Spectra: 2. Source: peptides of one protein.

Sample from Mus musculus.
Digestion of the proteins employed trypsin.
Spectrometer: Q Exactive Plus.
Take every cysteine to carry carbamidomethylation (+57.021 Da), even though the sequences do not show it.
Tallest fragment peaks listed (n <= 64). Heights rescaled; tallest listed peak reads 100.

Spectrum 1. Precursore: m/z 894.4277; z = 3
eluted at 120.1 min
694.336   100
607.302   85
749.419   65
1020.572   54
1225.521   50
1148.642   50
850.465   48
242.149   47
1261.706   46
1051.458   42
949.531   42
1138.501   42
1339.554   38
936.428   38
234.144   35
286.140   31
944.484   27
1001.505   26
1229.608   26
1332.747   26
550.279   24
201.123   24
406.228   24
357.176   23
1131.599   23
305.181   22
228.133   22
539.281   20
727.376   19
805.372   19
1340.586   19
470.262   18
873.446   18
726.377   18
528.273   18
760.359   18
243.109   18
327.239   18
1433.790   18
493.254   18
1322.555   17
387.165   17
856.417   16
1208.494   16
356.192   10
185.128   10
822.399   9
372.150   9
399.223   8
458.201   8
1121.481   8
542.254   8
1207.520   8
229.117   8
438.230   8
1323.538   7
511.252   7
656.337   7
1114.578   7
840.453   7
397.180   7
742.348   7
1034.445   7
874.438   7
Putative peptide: ALGLDQQFAGLDLNSSDNQSGGSTASK (0.99)
Annotation:
  234.144 y(2)
  305.181 y(3)
  406.228 y(4)
  493.254 y(5)
  550.279 y(6)
  607.302 y(7)
  694.336 y(8)
  822.399 y(9)
  936.428 y(10)
  1051.458 y(11)
  1138.501 y(12)
  1225.521 y(13)
  1339.554 y(14)
  185.128 b(2)
  242.149 b(3)
  470.262 b(5)
  726.377 b(7)
  873.446 b(8)
  944.484 b(9)
  1001.505 b(10)
  1114.578 b(11)
  1229.608 b(12)
  805.372 y(9)-NH3
  1034.445 y(11)-NH3
  1121.481 y(12)-NH3
  1207.520 y(13)-H2O
  1208.494 y(13)-NH3
  1322.555 y(14)-NH3
  856.417 b(8)-NH3
  201.123 int. LD-CO
  228.133 int. LN
  229.117 int. LD
  243.109 int. NQ
  286.140 int. GLD
  357.176 int. LDQ
  372.150 int. DQQ
  399.223 int. LGLD

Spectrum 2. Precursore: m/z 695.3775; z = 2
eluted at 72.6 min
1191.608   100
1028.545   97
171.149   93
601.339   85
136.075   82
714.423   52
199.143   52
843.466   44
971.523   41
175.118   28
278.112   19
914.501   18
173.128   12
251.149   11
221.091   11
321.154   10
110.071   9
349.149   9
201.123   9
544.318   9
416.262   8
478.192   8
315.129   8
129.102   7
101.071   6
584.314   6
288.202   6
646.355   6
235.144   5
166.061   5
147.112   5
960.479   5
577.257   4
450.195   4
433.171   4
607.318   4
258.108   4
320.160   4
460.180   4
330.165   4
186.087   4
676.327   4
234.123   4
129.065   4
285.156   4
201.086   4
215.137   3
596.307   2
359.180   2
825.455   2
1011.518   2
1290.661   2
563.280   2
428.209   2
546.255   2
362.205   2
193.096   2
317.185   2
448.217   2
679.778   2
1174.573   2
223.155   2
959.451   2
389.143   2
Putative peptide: VVYGGAEIGQQIR (0.99)
Annotation:
  175.118 y(1)
  288.202 y(2)
  416.262 y(3)
  544.318 y(4)
  601.339 y(5)
  714.423 y(6)
  843.466 y(7)
  914.501 y(8)
  971.523 y(9)
  1028.545 y(10)
  1191.608 y(11)
  596.307 y(11)(2+)
  199.143 b(2)
  362.205 b(3)
  676.327 b(7)
  584.314 y(5)-NH3
  825.455 y(7)-H2O
  1011.518 y(10)-NH3
  1174.573 y(11)-NH3
  171.149 a(2)
  129.065 int. GA
  186.087 int. GQ
  193.096 int. YG-CO
  201.086 int. AE
  221.091 int. YG
  258.108 int. GAE
  278.112 int. YGG
  315.129 int. GGAE
  320.160 int. VYG
  349.149 int. YGGA
  428.209 int. EIGQ
  101.071 immonium Q
  136.075 immonium Y

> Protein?
ATP-dependent RNA helicase DDX3X (Ddx3x, Q62167).

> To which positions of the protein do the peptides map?
ALGLDQQFAGLDLNSSDNQSGGSTASK (9-35), VVYGGAEIGQQIR (299-311).

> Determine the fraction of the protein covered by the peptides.
The protein has 662 residues and they cover 40 of them (6%).